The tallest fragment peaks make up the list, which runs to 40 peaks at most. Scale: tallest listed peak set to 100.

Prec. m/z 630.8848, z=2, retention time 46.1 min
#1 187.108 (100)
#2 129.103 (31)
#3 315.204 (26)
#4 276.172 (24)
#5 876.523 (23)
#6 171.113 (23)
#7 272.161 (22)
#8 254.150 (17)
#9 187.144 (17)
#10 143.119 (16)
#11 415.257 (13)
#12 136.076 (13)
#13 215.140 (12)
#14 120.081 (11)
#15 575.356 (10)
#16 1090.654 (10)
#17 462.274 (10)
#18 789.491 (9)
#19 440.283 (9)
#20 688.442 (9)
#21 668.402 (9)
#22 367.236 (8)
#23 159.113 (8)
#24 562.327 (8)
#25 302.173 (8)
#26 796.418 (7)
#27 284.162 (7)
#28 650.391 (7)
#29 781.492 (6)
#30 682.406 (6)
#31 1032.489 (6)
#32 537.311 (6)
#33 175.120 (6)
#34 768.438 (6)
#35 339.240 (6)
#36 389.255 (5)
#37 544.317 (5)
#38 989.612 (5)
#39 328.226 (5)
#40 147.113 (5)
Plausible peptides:
  VATLSTLLFKPA | 0.99
Modifications: none; Formula: C60H101N13O16; Calculated monoisotopic mass: 1259.7489 Da; Mass error: +4.9 ppm; Organism: Homo sapiens; Neutral mass: 1259.755 Da; Order not fixed by the main ion series: V1-A2, P11-A12
Interpreted peaks: 187.108: y2 | 315.204: y3 | 276.172: internal FK | 876.523: y8 | 171.113: b2 | 272.161: b3 | 254.150: b3-18 | 187.144: internal TL-28 | 143.119: a2 | 415.257: internal LSTL | 215.140: internal TL | 120.081: imm. F | 575.356: y5 | 1090.654: y10 | 462.274: y4 | 789.491: y7 | 688.442: y6 | 668.402: b7-18 | 367.236: b4-18 | 302.173: internal TLS | 284.162: internal TLS-18 | 781.492: b8-18 | 389.255: internal LFK | 989.612: y9 | 328.226: internal TLL

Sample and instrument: The biological material was derived from Homo sapiens. Fragmentation | HCD.